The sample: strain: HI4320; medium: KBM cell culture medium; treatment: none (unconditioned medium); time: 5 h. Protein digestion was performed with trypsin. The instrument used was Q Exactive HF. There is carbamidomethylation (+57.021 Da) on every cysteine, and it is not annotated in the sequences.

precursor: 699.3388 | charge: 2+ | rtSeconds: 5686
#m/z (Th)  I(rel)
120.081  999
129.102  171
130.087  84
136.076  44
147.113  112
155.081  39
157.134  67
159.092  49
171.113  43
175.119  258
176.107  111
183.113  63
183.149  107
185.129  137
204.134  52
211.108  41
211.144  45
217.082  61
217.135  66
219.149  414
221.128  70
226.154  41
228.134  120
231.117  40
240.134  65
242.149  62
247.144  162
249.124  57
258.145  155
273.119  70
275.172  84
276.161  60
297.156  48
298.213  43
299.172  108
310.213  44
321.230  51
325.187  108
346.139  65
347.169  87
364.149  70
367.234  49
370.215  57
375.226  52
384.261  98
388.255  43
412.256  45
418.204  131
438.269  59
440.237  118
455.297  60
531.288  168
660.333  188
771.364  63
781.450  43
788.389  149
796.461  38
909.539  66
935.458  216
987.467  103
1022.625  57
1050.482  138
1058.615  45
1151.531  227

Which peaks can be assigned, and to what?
{"y1": 175.119, "y3": 347.169, "y4": 418.204, "y5": 531.288, "y6": 660.333, "y7": 788.389, "y8": 935.458, "y9": 1050.482, "y10": 1151.531, "b2": 247.144, "y2-NH3": 273.119, "y7-NH3": 771.364, "a2": 219.149, "int(LA-CO)": 157.134, "int(LA)": 185.129, "int(TD)": 217.082, "int(FT-CO)": 221.128, "int(LAG)": 242.149, "int(FT)": 249.124, "int(FTD-H2O)": 346.139, "int(FTD)": 364.149, "immonium F": 120.081}

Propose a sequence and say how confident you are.
VFTDFQELAGDR - high

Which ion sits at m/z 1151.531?
mz=1151.531; ion=y10; description=the last 10 residues (TDFQELAGDR), charge 1+